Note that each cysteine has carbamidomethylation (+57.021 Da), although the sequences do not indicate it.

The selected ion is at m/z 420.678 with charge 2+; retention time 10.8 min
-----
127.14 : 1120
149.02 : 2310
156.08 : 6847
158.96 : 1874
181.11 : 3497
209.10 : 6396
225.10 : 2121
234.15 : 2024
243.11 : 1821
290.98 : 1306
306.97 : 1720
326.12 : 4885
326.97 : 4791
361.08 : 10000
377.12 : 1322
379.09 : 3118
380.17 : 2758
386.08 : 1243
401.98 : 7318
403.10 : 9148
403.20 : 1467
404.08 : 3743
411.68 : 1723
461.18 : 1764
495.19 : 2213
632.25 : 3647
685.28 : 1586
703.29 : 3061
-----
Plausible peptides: {"HAHDHSH": "99%"}
Mods: none
Intensity explained: 39%
Cleavages seen: 6 of 6
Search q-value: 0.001
Protein match: Cystatin fetuin-B-type domain-containing protein (A0A8P4G3X5)
Position in protein: 340-346
Organism: Dicentrarchus labrax
Termini: one end was not made by the enzyme
Ion assignments: y1 = 156.08 | a2 = 181.11 | b2 = 209.10 | y2-H2O = 225.10 | y2 = 243.11 | y3 = 380.17 | precursor-H2O 2+ = 411.68 | b4 = 461.18 | y4 = 495.19 | y5 = 632.25 | b6 = 685.28 | y6 = 703.29

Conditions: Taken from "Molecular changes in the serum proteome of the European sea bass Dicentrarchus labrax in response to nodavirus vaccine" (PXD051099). The specimen is from Dicentrarchus labrax. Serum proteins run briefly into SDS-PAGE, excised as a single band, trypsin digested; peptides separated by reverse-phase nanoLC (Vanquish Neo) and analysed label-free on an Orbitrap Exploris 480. Proteolysis: trypsin. MS/MS acquired on Orbitrap Exploris 480.